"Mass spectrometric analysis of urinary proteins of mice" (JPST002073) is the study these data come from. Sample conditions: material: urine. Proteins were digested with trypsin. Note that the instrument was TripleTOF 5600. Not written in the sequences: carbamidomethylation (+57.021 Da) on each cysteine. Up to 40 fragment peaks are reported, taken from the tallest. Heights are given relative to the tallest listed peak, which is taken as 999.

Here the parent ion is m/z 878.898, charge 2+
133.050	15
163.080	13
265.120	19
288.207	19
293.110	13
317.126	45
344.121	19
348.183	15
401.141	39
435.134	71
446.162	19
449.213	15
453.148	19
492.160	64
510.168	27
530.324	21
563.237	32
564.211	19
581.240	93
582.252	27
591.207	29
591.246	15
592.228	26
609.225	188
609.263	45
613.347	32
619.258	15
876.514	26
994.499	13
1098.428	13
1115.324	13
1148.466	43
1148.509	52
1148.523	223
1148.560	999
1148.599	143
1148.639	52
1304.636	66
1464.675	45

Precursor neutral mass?
The m/z less the proton mass (1.00728), all multiplied by 2, is 1755.781 Da.

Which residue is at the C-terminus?
R, arginine.

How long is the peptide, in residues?
It contains 15 residues.

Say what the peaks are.
288.207: y2+ +IR, 530.324: y4+ +EL, 994.499: y8+, 1148.560: y10+ +PG, 1304.636: y12+ +GV, 1464.675: y13+ +C, 293.110: b2+ +EY, 453.148: b3+ +C, 510.168: b4+ +G, 609.225: b5+ +V, 1098.428: b10+, 435.134: b3-H2O+, 492.160: b4-H2O+, 265.120: a2+, 581.240: a5+, 317.126: internal CGV

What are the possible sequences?
EYCGVPGDGYEELIR
P(correct): 99%

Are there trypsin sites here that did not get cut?
No missed cleavages.

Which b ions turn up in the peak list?
b2, b3, b4, b5 and b10.

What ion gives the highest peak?
At m/z 1148.560 the ion is y10+, which denotes the last 10 residues (PGDGYEELIR), charge 1+.

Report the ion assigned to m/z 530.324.
The ion observed at m/z 530.324 is y4+. It represents the last 4 residues (ELIR), charge 1+.